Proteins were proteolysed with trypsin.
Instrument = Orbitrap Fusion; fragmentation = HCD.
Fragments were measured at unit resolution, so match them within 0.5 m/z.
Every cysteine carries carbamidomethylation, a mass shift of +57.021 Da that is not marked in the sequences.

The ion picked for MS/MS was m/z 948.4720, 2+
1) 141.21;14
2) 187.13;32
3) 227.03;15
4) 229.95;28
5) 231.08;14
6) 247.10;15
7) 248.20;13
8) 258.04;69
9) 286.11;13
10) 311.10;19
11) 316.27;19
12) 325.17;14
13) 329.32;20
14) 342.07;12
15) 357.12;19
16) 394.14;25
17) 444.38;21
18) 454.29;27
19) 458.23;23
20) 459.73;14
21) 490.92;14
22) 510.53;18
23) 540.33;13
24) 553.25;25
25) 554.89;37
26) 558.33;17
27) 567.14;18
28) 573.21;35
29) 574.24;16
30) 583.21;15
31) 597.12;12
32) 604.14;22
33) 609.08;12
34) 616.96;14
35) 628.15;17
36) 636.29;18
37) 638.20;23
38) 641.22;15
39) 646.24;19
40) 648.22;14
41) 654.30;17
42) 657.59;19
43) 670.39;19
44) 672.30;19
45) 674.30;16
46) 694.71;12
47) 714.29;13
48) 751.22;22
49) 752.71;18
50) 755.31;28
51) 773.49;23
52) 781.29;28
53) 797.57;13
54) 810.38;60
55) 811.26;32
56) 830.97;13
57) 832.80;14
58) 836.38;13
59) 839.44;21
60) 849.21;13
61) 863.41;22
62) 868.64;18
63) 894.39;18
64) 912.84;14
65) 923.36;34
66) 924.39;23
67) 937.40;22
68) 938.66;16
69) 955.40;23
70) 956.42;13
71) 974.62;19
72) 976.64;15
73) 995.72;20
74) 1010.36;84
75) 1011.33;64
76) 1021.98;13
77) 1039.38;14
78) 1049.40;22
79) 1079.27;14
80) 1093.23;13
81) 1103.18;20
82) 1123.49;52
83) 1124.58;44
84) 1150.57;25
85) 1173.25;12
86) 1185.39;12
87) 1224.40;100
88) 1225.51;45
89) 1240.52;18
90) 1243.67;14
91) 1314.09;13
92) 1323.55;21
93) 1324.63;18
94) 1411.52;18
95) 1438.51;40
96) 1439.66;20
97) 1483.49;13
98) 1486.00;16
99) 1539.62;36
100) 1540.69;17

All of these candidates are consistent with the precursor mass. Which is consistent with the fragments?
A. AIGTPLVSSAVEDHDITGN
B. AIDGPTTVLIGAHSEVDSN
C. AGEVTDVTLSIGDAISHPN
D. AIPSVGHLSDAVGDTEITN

AGEVTDVTLSIGDAISHPN (C).

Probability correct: 99%
Marked peaks:
454.29,y4
567.14,y5
638.20,y6
810.38,y8
923.36,y9
1010.36,y10
1123.49,y11
1224.40,y12
1323.55,y13
1438.51,y14
1539.62,y15
912.84,y18^2+
258.04,b3
357.12,b4
458.23,b5
573.21,b6
672.30,b7
654.30,b7-H2O
755.31,b8-H2O
955.40,b10-H2O
1240.52,b13-H2O
229.95,y2 or a3
574.24,b6 isotope
811.26,y8 isotope
924.39,y9 isotope
956.42,b10-H2O isotope
1011.33,y10 isotope
1124.58,y11 isotope
1225.51,y12 isotope
1324.63,y13 isotope
1439.66,y14 isotope
1540.69,y15 isotope